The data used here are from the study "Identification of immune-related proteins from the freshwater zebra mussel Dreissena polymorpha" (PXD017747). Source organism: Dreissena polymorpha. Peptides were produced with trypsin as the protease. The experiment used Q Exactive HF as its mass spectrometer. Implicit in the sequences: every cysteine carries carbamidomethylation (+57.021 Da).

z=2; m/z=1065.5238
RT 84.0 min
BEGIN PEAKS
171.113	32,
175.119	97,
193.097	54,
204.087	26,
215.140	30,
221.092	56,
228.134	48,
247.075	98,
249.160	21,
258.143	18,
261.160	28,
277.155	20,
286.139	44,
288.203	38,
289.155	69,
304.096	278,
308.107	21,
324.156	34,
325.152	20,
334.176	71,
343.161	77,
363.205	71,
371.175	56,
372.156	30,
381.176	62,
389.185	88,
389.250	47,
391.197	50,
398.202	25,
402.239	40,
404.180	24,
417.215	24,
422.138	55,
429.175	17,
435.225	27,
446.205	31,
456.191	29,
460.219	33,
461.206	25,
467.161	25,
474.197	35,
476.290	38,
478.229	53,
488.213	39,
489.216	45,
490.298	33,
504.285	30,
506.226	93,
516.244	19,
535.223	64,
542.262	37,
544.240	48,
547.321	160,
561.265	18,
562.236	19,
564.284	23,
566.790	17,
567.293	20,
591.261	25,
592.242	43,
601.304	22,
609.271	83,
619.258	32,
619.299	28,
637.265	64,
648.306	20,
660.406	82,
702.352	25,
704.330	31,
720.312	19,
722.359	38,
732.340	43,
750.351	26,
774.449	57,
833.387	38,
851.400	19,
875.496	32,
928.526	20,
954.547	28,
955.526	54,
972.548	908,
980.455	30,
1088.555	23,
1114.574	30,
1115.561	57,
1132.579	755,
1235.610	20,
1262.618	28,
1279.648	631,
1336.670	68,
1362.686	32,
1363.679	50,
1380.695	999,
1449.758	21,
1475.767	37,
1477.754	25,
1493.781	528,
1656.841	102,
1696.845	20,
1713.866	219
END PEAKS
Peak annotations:
  175.12 y1 +R
  288.20 y2 +L
  389.25 y3 +T
  490.30 y4 +T
  547.32 y5 +G
  660.41 y6 +L
  774.45 y7 +N
  875.50 y8 +T
  972.55 y9 +P
  1132.58 y10 +C
  566.79 y10++
  1279.65 y11 +F
  1380.70 y12 +T
  1493.78 y13 +L
  1656.84 y14 +Y
  1713.87 y15 +G
  247.08 b2 +MD
  304.10 b3 +G
  474.20 b5 +LG
  637.27 b6 +Y
  750.35 b7 +L
  851.40 b8 +T
  955.53 y9-NH3
  1114.57 y10-H2O
  1115.56 y10-NH3
  1262.62 y11-NH3
  1362.69 y12-H2O
  1363.68 y12-NH3
  1475.77 y13-H2O
  1696.85 y15-NH3
  456.19 b5-H2O
  619.26 b6-H2O
  732.34 b7-H2O
  833.39 b8-H2O
  980.46 b9-H2O
  446.21 a5
  609.27 a6
  722.36 a7
  171.11 int(GL)
  193.10 int(GY-CO)
  215.14 int(LT)
  221.09 int(GY)
  228.13 int(NL)
  249.16 int(YL-CO)
  277.16 int(YL)
  286.14 int(DGL)
  308.11 int(FC)
  334.18 int(LGY)
  343.16 int(DGLG)
  391.20 int(GLGY)
  435.23 int(GYLT)
  567.29 y10++ iso1
Ranking:
  MDGLGYLTFCPTNLGTTLR: 99%
Explained intensity: 79% | Bonds covered: 17 of 18 | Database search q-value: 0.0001 | Measured neutral mass: 2129.033 Da